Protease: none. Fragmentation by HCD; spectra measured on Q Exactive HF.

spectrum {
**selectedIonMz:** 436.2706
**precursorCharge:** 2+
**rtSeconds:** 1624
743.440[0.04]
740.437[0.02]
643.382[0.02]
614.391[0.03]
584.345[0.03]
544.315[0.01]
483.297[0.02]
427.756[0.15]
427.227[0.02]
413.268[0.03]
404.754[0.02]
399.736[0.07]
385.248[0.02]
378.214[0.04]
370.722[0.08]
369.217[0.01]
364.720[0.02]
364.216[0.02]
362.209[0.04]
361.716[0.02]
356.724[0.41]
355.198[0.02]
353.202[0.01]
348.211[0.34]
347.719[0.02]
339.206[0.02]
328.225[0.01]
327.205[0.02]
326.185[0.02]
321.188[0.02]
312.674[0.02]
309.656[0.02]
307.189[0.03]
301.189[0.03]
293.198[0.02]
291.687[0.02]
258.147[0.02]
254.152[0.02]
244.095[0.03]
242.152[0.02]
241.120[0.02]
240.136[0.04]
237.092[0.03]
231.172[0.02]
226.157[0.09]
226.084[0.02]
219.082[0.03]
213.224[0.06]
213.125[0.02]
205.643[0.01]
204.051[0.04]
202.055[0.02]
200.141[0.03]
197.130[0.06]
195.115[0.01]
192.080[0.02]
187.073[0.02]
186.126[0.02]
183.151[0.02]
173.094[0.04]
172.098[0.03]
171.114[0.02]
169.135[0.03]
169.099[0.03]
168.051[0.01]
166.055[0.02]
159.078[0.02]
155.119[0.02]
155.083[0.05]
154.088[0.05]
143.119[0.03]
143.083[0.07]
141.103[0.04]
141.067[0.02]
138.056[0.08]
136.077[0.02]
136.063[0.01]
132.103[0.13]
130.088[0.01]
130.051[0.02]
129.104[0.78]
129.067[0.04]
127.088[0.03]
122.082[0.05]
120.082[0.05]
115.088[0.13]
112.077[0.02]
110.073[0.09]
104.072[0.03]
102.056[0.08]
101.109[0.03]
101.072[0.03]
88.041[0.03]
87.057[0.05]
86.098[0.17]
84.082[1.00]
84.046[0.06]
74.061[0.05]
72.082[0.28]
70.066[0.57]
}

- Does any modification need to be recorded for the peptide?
  Negative.

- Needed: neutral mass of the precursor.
  Taking the proton mass 1.00728 off the m/z and then multiplying by 2 gives 870.527 Da.

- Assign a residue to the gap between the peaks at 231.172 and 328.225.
  Gap 97.053: proline (P), residue mass 97.053.

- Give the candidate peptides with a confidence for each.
  KEKTGPVL
Reliability: firm, 99%

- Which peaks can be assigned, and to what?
  132.10 [y1], 231.17 [y2], 328.23 [y3], 385.25 [y4], 614.39 [y6], 743.44 [y7], 258.15 [b2], 544.32 [b5], 321.19 [b6++], 740.44 [b7], 370.72 [b7++], 240.14 [b2-H2O], 241.12 [b2-NH3], 369.22 [b3-NH3], 312.67 [b6-NH3++], 361.72 [b7-H2O++], 362.21 [b7-NH3++], 101.11 [a1], 427.76 [parent-NH3++], 254.15 [internal GPV], 355.20 [internal TGPV], 70.07 [P immonium], 72.08 [V immonium], 74.06 [T immonium], 84.05 [E-H2O immonium], 84.08 [K-NH3 immonium], 86.10 [L/I immonium], 102.06 [E immonium]